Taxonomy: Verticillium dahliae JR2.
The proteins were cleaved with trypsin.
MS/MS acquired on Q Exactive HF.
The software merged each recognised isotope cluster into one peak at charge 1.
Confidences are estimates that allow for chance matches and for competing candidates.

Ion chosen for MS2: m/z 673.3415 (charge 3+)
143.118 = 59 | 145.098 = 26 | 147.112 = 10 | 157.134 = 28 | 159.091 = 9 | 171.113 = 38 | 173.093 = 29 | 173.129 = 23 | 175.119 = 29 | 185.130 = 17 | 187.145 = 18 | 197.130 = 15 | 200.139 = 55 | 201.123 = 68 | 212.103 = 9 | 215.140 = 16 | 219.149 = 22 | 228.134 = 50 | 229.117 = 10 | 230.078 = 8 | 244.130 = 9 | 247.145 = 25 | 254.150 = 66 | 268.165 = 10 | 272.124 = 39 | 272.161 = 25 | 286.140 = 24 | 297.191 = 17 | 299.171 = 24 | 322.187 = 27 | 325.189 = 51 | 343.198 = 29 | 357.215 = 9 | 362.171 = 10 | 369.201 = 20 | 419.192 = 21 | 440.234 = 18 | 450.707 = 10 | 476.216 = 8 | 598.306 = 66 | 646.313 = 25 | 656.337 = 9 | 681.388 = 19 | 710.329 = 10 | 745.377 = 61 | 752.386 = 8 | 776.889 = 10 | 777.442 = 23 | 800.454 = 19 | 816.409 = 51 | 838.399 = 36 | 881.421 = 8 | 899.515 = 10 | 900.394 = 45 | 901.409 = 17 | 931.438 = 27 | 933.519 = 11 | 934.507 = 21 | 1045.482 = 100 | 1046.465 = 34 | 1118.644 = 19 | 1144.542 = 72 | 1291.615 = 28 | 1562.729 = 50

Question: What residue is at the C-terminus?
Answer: It is arginine (R).

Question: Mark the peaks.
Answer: 175.119 is y1 +R, 369.201 is y2 +H[Carbamidomethyl], 440.234 is y3 +A, 598.306 is y5 +GT, 745.377 is y6 +F, 816.409 is y7 +A, 931.438 is y8 +D, 1045.482 is y9 +N, 1144.542 is y10 +V, 1291.615 is y11 +F, 646.313 is y11++, 1562.729 is y14 +GDV, 838.399 is y15++ +L, 171.113 is b2 +GL, 272.161 is b3 +T, 343.198 is b4 +A, 254.150 is b3-H2O, 325.189 is b4-H2O, 143.118 is a2, 145.098 is TA-CO internal, 157.134 is AL-CO internal, 173.093 is TA internal, 185.130 is AL internal, 187.145 is LT-CO internal, 197.130 is LT-H2O internal, 215.140 is LT internal, 219.149 is VF-CO internal, 230.078 is ND internal, 247.145 is VF internal, 272.124 is GDV internal, 286.140 is LGD internal, 362.171 is DVF internal, 419.192 is GDVF internal, 476.216 is FVND internal

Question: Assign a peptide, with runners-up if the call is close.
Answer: GLTALGDVFVNDAFGTAH[Carbamidomethyl]R
ID confidence: probable